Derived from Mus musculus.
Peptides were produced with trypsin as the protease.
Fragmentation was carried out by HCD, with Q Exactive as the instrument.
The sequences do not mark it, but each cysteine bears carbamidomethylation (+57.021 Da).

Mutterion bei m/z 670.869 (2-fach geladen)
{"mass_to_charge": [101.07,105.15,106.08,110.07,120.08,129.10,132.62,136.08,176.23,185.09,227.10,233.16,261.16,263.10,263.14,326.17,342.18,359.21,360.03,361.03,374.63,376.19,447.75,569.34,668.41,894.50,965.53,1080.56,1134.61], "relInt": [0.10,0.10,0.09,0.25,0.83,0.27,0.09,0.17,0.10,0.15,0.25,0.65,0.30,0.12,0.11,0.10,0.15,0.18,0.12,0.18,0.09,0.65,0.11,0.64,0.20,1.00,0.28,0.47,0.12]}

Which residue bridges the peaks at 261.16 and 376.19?
The gap comes to 115.03. The residue that fits is aspartate (D), residue mass 115.03.

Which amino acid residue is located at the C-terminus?
Arginine, symbol R.

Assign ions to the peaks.
| m/z | ion |
|---|---|
| 359.21 | y3 |
| 569.34 | y5 |
| 668.41 | y6 |
| 894.50 | y8 |
| 447.75 | y8(2+) |
| 965.53 | y9 |
| 1080.56 | y10 |
| 261.16 | b2 |
| 376.19 | b3 |
| 342.18 | y3-NH3 |
| 233.16 | a2 |
| 185.09 | internal PS |
| 227.10 | internal PE |
| 263.10 | internal FD |
| 326.17 | internal PEV |
| 120.08 | Imm-F |

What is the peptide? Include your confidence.
LFDAPEVPLPSR (99%)